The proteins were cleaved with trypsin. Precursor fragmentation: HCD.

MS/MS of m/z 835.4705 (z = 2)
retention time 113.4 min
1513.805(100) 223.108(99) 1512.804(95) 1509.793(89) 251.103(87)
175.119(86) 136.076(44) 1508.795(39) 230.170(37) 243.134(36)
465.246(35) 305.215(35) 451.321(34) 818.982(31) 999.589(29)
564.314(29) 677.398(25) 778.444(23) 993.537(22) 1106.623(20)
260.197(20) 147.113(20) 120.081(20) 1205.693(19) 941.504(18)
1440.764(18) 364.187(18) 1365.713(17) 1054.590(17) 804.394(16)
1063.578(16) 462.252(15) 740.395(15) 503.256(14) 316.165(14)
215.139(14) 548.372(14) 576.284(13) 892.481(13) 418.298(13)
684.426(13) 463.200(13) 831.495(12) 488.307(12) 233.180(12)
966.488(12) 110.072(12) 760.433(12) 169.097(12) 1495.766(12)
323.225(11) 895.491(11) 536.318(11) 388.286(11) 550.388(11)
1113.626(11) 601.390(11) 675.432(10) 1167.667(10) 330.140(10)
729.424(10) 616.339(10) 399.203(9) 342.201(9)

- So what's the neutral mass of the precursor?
  Evaluating 2 × (m/z − 1.00728) gives 1668.926 Da.

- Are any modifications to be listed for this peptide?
  Yes, it has a TMTpro tag on the N-terminus and carbamidomethylation on C1.

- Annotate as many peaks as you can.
  175.119 y1 +R, 503.256 y5, 616.339 y6 +L, 729.424 y7 +I, 892.481 y8 +Y, 993.537 y9 +T, 1106.623 y10 +I, 1205.693 y11 +V, 465.246 b1 +[+304.2071]-C[+57.0215], 564.314 b2 +V, 677.398 b3 +I, 778.444 b4 +T, 941.504 b5 +Y, 1054.590 b6 +I, 1167.667 b7 +L, 330.140 y3-NH3, 760.433 b4-H2O, 536.318 a2, 136.076 immonium Y, 305.215 intact tag

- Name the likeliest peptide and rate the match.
  1. [+304.2071]-C[+57.0215]VITYILGVGDR (confidence 99%)

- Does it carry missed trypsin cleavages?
  None.

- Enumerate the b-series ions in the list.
  b1, b2, b3, b4, b5, b6 and b7.

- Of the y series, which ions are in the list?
  y1, y5, y6, y7, y8, y9, y10 and y11.